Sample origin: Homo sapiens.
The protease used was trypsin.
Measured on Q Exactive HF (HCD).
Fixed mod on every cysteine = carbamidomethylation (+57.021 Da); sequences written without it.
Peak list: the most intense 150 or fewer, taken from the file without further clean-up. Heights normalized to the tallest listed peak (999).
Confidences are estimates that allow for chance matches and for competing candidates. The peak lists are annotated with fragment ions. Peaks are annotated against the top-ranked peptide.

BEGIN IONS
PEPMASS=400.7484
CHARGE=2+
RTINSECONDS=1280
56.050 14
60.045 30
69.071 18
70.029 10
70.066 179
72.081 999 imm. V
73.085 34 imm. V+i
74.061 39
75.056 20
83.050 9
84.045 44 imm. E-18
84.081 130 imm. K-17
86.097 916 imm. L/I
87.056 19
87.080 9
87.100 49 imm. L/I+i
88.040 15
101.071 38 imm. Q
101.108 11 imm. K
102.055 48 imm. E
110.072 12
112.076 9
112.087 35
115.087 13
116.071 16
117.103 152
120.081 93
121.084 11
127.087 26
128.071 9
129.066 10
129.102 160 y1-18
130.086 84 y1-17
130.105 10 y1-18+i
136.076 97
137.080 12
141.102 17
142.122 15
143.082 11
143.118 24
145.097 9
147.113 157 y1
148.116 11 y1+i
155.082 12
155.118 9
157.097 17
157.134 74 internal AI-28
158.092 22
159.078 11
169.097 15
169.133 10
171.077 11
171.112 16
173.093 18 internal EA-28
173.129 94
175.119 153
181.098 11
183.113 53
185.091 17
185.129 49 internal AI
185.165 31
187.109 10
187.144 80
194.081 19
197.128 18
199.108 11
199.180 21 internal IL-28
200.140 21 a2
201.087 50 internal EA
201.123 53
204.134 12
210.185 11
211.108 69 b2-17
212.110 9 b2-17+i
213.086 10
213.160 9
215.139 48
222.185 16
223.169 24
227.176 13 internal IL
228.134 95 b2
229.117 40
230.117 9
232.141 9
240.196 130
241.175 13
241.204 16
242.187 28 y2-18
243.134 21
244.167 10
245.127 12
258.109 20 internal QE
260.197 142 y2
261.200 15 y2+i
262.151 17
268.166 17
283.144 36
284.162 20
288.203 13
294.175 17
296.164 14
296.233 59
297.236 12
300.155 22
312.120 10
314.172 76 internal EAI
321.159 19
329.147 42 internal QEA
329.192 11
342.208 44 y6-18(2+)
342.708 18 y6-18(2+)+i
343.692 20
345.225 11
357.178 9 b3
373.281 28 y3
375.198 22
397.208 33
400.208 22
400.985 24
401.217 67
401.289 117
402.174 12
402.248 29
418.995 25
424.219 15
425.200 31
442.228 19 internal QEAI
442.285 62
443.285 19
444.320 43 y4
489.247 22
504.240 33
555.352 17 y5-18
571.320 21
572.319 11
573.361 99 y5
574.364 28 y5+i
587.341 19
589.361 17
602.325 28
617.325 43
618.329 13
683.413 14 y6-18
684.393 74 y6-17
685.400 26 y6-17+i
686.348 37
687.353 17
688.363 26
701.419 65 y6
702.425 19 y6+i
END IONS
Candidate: VQEAILK (confidence 0.99)
PTMs: none
Share of listed intensity explained: 56%
Cleavages seen: 6 of 6
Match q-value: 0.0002
Source protein: Zinc finger and BTB domain-containing protein 14 (ZBTB14, O43829)
Location: 197-203
Taxon: Homo sapiens